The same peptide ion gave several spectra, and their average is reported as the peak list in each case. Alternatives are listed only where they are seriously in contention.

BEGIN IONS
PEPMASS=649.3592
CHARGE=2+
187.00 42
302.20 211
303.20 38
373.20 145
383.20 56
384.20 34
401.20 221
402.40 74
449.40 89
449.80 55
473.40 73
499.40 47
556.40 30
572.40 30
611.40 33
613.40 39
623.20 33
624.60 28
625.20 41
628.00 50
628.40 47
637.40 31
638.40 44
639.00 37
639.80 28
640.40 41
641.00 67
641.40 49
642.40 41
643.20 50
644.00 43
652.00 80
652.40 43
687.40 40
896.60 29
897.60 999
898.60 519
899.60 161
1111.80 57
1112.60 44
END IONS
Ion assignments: 473.40 [y4] | 572.40 [y5] | 687.40 [y6] | 897.60 [y8] | 449.40 [y8^2] | 1111.80 [y10] | 556.40 [y10^2] | 187.00 [b2] | 302.20 [b3] | 401.20 [b4] | 611.40 [b6] | 896.60 [b9] | 383.20 [b4-18] | 373.20 [a4] | 640.40 [precursor-18^2] | 898.60 [y8 isotope]
Best match: SVDVPIDVANLR
Estimated probability: 99%
Modified residues: none; Elemental formula: C56H96N16O19; Theoretical neutral mass: 1296.7038 Da; Share of listed intensity explained: 68%; Order not fixed by the main ion series: S1-V2, P5-I6, N10-R12

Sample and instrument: The sample derives from Danio rerio. Frag. method: CID. Fragment m/z values are accurate only to about 0.5.